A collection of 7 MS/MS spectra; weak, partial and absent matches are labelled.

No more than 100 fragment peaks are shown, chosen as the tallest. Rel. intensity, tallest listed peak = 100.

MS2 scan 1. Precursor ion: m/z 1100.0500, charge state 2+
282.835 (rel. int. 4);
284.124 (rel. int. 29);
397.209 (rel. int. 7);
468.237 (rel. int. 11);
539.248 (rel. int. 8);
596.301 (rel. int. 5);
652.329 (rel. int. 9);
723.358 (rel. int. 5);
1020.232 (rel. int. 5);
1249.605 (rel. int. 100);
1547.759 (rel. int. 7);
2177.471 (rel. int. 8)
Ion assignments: 1249.605 y10 | 1547.759 y13 +AQV | 539.248 b5 | 652.329 b6 +I | 723.358 b7 +A | 284.124 internal-PGE | 397.209 internal-LPGE | 596.301 internal-PGEIAQ
Match: (fo)-NLPGEIAQVPVDEQETYLR
Estimated confidence: 0.35

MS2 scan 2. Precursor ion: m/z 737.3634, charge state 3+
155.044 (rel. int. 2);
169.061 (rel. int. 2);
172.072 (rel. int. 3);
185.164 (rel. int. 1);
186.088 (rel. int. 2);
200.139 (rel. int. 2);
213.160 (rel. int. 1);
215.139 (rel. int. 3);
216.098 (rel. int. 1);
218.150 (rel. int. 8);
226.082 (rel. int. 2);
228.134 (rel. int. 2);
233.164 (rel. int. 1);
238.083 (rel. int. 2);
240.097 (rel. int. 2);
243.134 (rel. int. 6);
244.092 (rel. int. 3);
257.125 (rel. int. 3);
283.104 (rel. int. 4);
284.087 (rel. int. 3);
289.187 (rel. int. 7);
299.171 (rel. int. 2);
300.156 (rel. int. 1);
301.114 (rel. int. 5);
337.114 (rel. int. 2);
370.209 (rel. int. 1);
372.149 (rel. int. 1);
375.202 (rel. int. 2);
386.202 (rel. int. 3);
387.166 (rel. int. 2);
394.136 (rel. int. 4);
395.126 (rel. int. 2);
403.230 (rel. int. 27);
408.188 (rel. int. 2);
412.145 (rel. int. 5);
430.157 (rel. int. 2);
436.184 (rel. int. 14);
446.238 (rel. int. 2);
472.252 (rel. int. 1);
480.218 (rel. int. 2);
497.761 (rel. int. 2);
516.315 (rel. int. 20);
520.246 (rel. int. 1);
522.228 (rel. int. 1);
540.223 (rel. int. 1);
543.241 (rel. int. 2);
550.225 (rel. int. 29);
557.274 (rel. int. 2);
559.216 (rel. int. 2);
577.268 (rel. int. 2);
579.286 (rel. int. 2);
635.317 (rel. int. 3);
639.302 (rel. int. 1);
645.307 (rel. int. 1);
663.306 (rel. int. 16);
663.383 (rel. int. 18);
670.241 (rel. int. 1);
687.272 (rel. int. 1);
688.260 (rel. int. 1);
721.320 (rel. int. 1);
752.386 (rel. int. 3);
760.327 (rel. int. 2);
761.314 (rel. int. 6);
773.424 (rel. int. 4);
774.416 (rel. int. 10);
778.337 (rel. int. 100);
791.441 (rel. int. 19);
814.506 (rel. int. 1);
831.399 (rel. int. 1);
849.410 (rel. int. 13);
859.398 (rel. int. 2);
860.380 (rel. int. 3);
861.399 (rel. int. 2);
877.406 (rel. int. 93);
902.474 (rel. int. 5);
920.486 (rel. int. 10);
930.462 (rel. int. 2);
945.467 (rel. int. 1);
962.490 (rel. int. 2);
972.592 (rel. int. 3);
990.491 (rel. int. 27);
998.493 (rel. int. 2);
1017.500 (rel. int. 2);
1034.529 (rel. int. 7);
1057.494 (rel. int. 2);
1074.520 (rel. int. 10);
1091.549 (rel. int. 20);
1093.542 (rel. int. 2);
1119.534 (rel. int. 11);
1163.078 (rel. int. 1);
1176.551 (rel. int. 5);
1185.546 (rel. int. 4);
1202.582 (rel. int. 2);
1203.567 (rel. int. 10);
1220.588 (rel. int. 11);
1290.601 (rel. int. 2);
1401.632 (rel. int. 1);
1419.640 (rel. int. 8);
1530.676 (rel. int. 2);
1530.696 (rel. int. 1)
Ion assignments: none made
Match: no reliable match

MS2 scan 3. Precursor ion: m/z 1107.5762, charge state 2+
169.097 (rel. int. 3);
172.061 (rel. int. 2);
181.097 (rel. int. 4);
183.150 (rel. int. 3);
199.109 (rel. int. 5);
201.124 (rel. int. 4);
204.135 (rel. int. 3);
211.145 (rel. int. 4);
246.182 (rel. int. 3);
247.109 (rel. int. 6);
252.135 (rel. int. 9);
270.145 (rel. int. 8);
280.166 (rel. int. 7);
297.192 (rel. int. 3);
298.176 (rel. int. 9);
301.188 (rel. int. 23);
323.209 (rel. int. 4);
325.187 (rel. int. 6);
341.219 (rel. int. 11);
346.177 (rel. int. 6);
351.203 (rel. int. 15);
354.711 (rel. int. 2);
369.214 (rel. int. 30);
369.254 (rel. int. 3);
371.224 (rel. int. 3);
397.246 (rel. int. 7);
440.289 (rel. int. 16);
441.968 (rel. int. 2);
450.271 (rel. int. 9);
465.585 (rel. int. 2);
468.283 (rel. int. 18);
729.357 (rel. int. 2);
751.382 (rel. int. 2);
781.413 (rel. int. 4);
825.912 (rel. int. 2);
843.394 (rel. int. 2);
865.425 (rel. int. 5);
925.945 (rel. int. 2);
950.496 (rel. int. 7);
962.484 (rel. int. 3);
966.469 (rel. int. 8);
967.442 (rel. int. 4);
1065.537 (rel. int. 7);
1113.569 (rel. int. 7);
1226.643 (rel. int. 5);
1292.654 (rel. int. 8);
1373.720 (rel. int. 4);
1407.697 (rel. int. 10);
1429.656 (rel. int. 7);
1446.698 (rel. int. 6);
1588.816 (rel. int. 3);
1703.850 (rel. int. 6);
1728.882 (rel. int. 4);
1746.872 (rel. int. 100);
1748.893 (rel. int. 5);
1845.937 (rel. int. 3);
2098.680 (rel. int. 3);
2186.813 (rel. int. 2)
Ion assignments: 204.135 y2 +GK | 301.188 y3 +P | 751.382 y6 +WTY | 865.425 y7 +N | 966.469 y8 +T | 1065.537 y9 +V | 1292.654 y11 +NI | 1407.697 y12 +N(deam) | 1746.872 y15 +PLE | 1845.937 y16 +V | 169.097 b2 +AP | 270.145 b3 +T | 369.214 b4 +V | 468.283 b5 +V | 252.135 b3-18 | 351.203 b4-18 | 450.271 b5-18 | 341.219 a4 | 440.289 a5 | 181.097 internal-PT-18 | 183.150 internal-PL-28 | 199.109 internal-PT | 201.124 internal-TV | 211.145 internal-PL | 280.166 internal-PTV-18 | 298.176 internal-PTV | 397.246 internal-PTVV
Match: APTVVPLEN(deam)NIVTNWTYPGK
Estimated confidence: 0.90
Close rivals: APTVVPLENN(deam)IVTNWTYPGK, 0.05
These differ only in where the modification sits.
Calculated mass: 2213.1368 Da
Intensity explained: 73%
Cleavages seen: 12 of 19
Residues the ladder does not order: A1-P2, P6-E8, N10-I11, W15-Y17, G19-K20

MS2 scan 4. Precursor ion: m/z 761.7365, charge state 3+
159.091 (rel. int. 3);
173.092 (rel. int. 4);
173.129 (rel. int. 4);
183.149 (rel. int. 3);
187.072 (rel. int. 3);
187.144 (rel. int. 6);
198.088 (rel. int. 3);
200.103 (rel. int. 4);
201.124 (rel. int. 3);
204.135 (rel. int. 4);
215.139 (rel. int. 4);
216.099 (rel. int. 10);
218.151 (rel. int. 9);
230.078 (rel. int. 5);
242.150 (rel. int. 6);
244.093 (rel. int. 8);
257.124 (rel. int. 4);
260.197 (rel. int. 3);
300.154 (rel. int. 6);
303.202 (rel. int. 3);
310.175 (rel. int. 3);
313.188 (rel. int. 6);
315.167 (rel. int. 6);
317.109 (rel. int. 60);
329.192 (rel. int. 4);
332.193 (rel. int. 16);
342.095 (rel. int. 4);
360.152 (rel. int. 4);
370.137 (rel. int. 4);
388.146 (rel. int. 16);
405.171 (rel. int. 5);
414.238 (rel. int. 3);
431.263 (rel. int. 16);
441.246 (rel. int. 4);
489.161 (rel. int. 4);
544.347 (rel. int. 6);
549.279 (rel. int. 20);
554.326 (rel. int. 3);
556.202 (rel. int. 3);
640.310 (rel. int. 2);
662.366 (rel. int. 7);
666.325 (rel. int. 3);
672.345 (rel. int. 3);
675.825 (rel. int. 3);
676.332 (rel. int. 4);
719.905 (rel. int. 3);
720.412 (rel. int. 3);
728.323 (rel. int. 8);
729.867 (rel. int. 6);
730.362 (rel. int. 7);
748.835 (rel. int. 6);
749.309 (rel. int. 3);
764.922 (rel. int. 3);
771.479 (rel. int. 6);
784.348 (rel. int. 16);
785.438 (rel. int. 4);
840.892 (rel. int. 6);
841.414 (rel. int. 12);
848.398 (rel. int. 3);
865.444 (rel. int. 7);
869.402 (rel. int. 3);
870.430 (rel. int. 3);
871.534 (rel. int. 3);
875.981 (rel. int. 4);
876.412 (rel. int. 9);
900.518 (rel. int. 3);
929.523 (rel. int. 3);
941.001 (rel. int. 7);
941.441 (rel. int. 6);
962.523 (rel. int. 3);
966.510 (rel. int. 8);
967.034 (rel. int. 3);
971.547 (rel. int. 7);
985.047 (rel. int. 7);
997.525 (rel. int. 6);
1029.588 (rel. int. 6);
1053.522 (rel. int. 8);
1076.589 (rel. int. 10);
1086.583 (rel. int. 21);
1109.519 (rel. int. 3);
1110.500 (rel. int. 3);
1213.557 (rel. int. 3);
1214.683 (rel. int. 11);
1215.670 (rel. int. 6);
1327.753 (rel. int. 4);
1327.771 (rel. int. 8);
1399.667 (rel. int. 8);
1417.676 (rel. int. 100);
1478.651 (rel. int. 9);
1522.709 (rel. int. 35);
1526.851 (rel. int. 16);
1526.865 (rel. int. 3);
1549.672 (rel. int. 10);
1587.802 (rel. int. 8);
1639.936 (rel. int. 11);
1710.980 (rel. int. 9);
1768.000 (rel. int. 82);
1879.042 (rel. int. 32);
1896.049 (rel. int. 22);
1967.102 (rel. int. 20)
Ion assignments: 218.151 y2 +AK | 332.193 y3 +N | 431.263 y4 +V | 544.347 y5 +I | 771.479 y7 +NL | 900.518 y8 +E | 971.547 y9 +A | 1086.583 y10 +D | 1214.683 y11 +K | 1327.753 y12 +L | 1526.851 y14 +AQ | 1639.936 y15 +L | 1710.980 y16 +A | 1768.000 y17 +G | 1896.049 y18 +Q | 1967.102 y19 +A | 317.109 b3 +(cam)-SGD | 388.146 b4 +A | 870.430 b17(2+) | 201.124 y2-17 | 315.167 y3-17 | 414.238 y4-17 | 719.905 y13-17(2+) | 875.981 y17-17(2+) | 1879.042 y18-17 | 370.137 b4-18 | 556.202 b6-17 | 360.152 a4 | 187.072 internal-DA | 200.103 internal-AQ | 216.099 internal-EN-28 | 242.150 internal-QL | 244.093 internal-EN | 257.124 internal-AQG | 313.188 internal-LAQ | 720.412 y13-17(2+) iso1
Match: (cam)-SGDAQGALAQLKDAENLIVNAK
Estimated confidence: 0.50
Close rivals: SGD(cam)AQGALAQLKDAENLIVNAK, 0.25
These differ only in where the modification sits.

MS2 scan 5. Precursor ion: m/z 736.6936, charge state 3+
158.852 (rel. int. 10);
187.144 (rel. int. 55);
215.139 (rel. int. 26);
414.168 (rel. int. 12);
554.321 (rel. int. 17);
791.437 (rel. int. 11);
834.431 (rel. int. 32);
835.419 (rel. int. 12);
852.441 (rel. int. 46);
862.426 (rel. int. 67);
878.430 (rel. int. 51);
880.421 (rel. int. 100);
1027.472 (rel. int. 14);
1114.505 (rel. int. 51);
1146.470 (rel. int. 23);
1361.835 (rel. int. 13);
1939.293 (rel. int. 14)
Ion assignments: none made
Match: not identified

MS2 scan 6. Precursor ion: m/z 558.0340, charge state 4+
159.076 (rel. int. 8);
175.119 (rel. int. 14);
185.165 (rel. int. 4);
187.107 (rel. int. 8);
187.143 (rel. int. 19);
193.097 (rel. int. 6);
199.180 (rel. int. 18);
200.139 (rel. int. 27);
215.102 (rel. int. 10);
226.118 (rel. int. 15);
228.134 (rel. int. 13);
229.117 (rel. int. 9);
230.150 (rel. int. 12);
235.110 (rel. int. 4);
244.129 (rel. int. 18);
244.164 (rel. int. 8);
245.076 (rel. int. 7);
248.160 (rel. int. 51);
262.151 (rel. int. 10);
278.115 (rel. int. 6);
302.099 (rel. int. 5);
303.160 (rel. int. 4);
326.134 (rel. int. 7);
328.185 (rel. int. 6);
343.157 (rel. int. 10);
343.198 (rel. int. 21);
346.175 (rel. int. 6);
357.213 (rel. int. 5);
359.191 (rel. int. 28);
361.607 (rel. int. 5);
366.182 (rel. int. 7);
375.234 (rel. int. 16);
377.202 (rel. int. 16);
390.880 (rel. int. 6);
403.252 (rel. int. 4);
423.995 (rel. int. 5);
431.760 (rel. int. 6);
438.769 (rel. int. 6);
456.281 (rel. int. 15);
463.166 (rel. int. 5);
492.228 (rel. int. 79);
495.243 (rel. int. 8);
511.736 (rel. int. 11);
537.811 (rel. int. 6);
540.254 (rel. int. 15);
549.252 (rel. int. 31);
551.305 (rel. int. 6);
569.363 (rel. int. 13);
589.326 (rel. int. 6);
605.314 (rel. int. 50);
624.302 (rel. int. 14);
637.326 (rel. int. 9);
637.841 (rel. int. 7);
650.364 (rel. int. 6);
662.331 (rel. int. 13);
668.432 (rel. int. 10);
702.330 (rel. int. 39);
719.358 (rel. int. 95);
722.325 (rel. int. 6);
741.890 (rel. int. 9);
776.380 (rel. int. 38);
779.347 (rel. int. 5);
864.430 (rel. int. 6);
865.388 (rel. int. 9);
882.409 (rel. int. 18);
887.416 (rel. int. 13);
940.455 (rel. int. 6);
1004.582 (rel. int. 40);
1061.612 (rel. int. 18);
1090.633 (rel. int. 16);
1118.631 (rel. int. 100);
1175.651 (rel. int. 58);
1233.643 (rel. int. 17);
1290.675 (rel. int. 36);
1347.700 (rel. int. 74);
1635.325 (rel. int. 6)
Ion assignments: 248.160 y2 +TK | 377.202 y3 +E | 492.228 y4 +D | 605.314 y5 +I | 303.160 y5(2+) | 719.358 y6 +N | 882.409 y7 +Y | 887.416 y16(2+) | 244.129 b2 +KD | 343.198 b3 +V | 456.281 b4 +L | 569.363 b5 +I | 668.432 b6 +V | 431.760 b7(2+) +H(cam) | 1004.582 b9 +AA | 1061.612 b10 +G | 1175.651 b11 +N | 1290.675 b12 +D | 1347.700 b13 +G | 230.150 y2-18 | 359.191 y3-18 | 702.330 y6-17 | 865.388 y7-17 | 226.118 b2-18 | 637.326 b12-17(2+) | 187.107 internal-DV-28 | 200.139 internal-NI-28 | 215.102 internal-DV | 228.134 internal-NI | 229.117 internal-ID | 245.076 internal-DE | 278.115 internal-YN | 328.185 internal-DVL
Match: KDVLIVH(cam)AAGNDGYNIDETK
Estimated confidence: 0.35
Close rivals: KDVLIVHAAGND(cam)GYNIDETK, 0.30
These differ only in where the modification sits.

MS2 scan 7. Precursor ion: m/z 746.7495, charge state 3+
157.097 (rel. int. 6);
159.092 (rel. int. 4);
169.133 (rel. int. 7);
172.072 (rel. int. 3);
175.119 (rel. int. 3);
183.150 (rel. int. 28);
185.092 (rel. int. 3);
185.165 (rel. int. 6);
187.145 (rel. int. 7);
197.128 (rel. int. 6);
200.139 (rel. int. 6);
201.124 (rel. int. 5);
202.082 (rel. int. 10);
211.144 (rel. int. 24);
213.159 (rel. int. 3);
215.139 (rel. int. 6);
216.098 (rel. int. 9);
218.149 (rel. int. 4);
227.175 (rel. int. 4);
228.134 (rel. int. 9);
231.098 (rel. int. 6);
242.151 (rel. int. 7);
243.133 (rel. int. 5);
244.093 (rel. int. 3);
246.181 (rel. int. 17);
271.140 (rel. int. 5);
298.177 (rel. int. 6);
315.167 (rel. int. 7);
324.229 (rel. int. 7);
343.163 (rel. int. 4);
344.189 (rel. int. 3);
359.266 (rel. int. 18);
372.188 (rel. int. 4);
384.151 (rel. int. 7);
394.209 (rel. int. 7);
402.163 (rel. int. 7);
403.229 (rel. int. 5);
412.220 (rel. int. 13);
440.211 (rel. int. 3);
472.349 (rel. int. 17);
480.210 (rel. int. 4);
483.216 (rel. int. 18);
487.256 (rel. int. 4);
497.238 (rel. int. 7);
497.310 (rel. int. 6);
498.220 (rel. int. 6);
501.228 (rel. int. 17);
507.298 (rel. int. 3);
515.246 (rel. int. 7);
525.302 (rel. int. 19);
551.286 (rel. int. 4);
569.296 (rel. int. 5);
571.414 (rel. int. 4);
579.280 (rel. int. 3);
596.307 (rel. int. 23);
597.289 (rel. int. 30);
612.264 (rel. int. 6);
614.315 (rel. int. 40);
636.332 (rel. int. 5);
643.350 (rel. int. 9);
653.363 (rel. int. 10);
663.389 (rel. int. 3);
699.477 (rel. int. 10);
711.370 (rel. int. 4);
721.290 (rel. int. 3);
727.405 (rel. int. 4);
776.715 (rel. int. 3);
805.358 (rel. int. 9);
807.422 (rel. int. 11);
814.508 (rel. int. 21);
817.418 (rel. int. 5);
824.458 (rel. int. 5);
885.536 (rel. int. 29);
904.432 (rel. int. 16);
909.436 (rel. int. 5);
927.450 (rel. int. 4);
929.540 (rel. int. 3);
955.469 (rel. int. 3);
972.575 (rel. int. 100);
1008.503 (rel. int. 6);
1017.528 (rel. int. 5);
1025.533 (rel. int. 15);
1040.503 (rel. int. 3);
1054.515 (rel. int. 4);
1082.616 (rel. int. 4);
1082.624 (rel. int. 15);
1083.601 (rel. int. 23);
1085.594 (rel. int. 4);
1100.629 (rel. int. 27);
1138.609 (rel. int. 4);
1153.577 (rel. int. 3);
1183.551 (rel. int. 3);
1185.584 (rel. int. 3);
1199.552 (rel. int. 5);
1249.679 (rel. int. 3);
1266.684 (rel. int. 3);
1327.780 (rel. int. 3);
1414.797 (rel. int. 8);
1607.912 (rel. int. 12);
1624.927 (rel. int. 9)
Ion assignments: 246.181 y2 +VK | 359.266 y3 +L | 472.349 y4 +L | 571.414 y5 +V | 699.477 y6 +Q | 814.508 y7 +D | 885.536 y8 +A | 972.575 y9 +S | 1100.629 y10 +Q | 1327.780 y12 +NL | 1414.797 y13 +S | 157.097 b2 +VG | 711.370 b7 | 824.458 b8 +I | 1025.533 b10 +SN | 1138.609 b11 +L | 1266.684 b12 +Q | 1082.624 y10-18 | 1083.601 y10-17 | 807.422 b8-17 | 1008.503 b10-17 | 315.167 internal-ISN | 343.163 internal-DQV | 402.163 internal-QSAD
Match: VGTTE(-h2o)LQISNLQSADQVLLVK
Estimated confidence: 0.40
Close rivals: VGT(-h2o)TELQISNLQSADQVLLVK, 0.25; VGTT(-h2o)ELQISNLQSADQVLLVK, 0.25
These differ only in where the modification sits.

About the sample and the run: Sample species: Flavobacterium johnsoniae. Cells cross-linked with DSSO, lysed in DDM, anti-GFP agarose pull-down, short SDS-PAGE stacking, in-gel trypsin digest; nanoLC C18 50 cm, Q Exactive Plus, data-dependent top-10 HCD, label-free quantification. Enzyme: trypsin. Recorded on Q Exactive Plus. The software merged each recognised isotope cluster into one peak at charge 1.